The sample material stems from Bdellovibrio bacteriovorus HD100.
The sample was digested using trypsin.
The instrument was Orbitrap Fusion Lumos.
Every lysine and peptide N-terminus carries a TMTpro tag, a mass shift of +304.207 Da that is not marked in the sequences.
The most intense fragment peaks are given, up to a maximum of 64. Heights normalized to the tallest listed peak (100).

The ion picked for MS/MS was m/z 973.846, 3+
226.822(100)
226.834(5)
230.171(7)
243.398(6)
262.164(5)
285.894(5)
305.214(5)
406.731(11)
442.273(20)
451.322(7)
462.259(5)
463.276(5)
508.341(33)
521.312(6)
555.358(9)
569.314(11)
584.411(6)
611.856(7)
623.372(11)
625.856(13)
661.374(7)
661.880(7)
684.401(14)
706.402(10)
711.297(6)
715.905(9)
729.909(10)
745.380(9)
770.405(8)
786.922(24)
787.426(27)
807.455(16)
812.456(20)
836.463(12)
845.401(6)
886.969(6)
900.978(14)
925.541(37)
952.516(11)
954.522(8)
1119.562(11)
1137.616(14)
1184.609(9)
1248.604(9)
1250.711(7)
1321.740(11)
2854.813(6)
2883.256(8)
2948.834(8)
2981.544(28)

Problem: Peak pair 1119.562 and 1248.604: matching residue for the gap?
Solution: Peak-to-peak difference 129.042; matches glutamate (E), residue mass 129.043.

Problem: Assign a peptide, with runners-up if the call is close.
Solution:
1. HLEQLPDLAHNVETFTM[Oxidation]DGK (99%)

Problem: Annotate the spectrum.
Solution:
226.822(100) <n/a>
226.834(5) <n/a>
230.171(7) <n/a>
243.398(6) <n/a>
262.164(5) <n/a>
285.894(5) <n/a>
305.214(5) <whole tag>
406.731(11) <b4^2>
442.273(20) <b1>
451.322(7) <y1>
462.259(5) <n/a>
463.276(5) <b5^2>
508.341(33) <y2>
521.312(6) <n/a>
555.358(9) <b2>
569.314(11) <b7^2>
584.411(6) <n/a>
611.856(7) <n/a>
623.372(11) <y3>
625.856(13) <b8^2>
661.374(7) <b9^2>
661.880(7) <b9^2 13C>
684.401(14) <b3>
706.402(10) <y4-64>
711.297(6) <n/a>
715.905(9) <n/a>
729.909(10) <b10^2>
745.380(9) <n/a>
770.405(8) <y4>
786.922(24) <b11^2>
787.426(27) <b11^2 13C>
807.455(16) <y5-64>
812.456(20) <b4>
836.463(12) <b12^2>
845.401(6) <n/a>
886.969(6) <n/a>
900.978(14) <b13^2>
925.541(37) <b5>
952.516(11) <parent-64^3>
954.522(8) <y6-64>
1119.562(11) <y7>
1137.616(14) <b7>
1184.609(9) <y8-64>
1248.604(9) <y8>
1250.711(7) <b8>
1321.740(11) <b9>
2854.813(6) <n/a>
2883.256(8) <n/a>
2948.834(8) <n/a>
2981.544(28) <n/a>

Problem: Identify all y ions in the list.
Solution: y1, y2, y3, y4, y7 and y8.

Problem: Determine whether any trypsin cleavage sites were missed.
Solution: Count: 0.

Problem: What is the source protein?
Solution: Uncharacterized protein (Bd1072, Q6MP00), residues 34 to 53.

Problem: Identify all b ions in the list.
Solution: b1, b2, b3, b4, b5, b7, b8, b9, b10, b11, b12 and b13.